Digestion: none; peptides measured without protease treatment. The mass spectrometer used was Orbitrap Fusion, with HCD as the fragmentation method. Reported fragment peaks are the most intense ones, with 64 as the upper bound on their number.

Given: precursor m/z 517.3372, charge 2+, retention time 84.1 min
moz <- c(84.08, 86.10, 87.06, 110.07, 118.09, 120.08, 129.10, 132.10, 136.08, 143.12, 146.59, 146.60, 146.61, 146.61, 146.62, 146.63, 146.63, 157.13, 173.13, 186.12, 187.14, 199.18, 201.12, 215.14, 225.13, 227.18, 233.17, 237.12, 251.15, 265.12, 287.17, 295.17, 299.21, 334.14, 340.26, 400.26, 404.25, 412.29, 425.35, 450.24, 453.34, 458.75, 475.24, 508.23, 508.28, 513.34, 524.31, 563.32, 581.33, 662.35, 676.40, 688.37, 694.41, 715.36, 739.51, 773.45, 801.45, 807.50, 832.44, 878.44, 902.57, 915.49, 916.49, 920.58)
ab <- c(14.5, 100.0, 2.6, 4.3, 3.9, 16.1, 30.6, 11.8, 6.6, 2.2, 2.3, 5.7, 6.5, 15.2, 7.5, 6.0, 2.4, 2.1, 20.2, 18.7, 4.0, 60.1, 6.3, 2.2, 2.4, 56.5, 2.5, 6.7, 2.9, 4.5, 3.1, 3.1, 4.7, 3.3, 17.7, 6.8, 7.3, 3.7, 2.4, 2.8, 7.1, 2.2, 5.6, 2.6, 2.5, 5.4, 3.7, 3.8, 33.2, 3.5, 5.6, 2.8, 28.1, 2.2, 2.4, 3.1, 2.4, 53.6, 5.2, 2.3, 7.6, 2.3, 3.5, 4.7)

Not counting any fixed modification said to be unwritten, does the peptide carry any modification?
Modifications to report: none.

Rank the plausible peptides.
LLLLGKTYL (prob. 0.99)

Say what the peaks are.
y1 132.10
y2 295.17
y4 524.31
y5 581.33
y6 694.41
y7 807.50
y7²⁺ 404.25
y8 920.58
b2 227.18
b3 340.26
b4 453.34
b7 739.51
b8 902.57
y5-H2O 563.32
y6-H2O 676.40
a2 199.18
a4 425.35
internal-GK 186.12
internal-TY-CO 237.12
internal-TY 265.12
internal-GKT 287.17
internal-LGK 299.21
internal-LGKT 400.26
internal-LLGK 412.29
internal-GKTY 450.24
Imm-K-NH3 84.08
Imm-L/I 86.10
Imm-Y 136.08

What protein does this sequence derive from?
Regulator of microtubule dynamics protein 1 (RMDN1, Q96DB5), residues 263 to 271.

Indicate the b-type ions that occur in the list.
b2, b3, b4, b7 and b8.